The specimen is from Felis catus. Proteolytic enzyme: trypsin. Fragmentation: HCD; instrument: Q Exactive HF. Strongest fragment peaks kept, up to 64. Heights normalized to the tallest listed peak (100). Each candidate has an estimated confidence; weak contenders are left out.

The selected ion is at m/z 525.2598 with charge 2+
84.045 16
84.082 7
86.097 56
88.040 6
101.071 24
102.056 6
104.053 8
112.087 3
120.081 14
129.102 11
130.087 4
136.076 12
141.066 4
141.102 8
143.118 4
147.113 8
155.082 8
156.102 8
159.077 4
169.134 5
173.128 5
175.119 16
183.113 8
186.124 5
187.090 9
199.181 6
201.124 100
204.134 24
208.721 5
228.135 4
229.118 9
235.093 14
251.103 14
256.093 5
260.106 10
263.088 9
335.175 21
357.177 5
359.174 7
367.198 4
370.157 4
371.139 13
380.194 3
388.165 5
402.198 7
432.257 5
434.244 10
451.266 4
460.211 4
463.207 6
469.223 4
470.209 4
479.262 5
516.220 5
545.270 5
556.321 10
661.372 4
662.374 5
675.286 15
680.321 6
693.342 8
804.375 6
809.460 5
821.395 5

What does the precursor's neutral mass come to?
1048.505 Da [(m/z − 1.00728) × 2].

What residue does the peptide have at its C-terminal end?
Lysine (K).

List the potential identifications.
DIQMQVMGK [0.99]

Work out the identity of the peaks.
  84.045 imm(Q-NH3)
  84.082 imm(K-NH3)
  86.097 imm(L/I)
  88.040 a(1)
  101.071 imm(Q)
  104.053 imm(M)
  129.102 y(1)-H2O
  130.087 y(1)-NH3
  147.113 y(1)
  186.124 y(2)-H2O
  201.124 a(2)
  204.134 y(2)
  228.135 QV internal
  229.118 b(2)
  260.106 QM internal
  335.175 y(3)
  357.177 b(3)
  359.174 MQV internal
  388.165 QMQ internal
  434.244 y(4)
  470.209 b(4)-H2O
  545.270 y(5)-NH3
  693.342 y(6)
  804.375 y(7)-NH3
  821.395 y(7)

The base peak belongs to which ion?
m/z 201.124 is labelled a(2), which refers to the first 2 residues (DI), charge 1+, minus CO.

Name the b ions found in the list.
b2 and b3.

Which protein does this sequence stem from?
Adenylyl cyclase-associated protein (CAP2, A0ABI7YY55), residues 515 to 523.